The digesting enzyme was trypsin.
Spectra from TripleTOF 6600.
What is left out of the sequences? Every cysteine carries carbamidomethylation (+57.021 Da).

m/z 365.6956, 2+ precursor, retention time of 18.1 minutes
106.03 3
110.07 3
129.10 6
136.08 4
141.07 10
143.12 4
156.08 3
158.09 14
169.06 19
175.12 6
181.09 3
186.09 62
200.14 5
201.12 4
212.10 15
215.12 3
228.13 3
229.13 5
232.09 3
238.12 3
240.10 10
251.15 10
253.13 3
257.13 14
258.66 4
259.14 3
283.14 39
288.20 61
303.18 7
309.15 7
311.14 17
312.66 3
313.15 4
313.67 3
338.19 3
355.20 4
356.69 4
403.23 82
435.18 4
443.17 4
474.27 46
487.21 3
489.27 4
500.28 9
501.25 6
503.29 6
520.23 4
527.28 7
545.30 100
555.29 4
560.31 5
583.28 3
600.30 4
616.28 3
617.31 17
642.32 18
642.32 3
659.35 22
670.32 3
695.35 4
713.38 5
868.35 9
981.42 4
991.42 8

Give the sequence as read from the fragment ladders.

Charge 2+ and m/z 365.6956 put the neutral mass of the precursor at 729.377 Da.

Starting from water plus a proton (19.018), the y series reads from the C-terminus:
y1 175.12: +156.10 = R
y2 288.20: +113.08 = L/I
y3 403.23: +115.03 = D
y4 474.27: +71.04 = A
y5 545.30: +71.03 = A
y6 659.35: +114.05 = N
Subtract the last y ion from the whole peptide (MH+): 71.03 = A

The b ions, taken from the N-terminus, build up from a proton (1.007):
b2 186.09: +185.08 = maybe A + N, or G + Q; order not shown
b3 257.13: +71.04 = A

Match = ANAADLR, mass (calc.) = 729.377 Da. The steps do not tell L from I, so the letters chosen there are not shown by the ladders.

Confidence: firm, 99%
Fragment ions:
m/z 158.09: a2
m/z 169.06: b2-NH3
m/z 175.12: y1
m/z 186.09: b2
m/z 229.13: a3
m/z 240.10: b3-NH3
m/z 257.13: b3
m/z 288.20: y2
m/z 311.14: b4-NH3
m/z 356.69: precursor-H2O(2+)
m/z 403.23: y3
m/z 474.27: y4
m/z 545.30: y5
m/z 642.32: y6-NH3
m/z 659.35: y6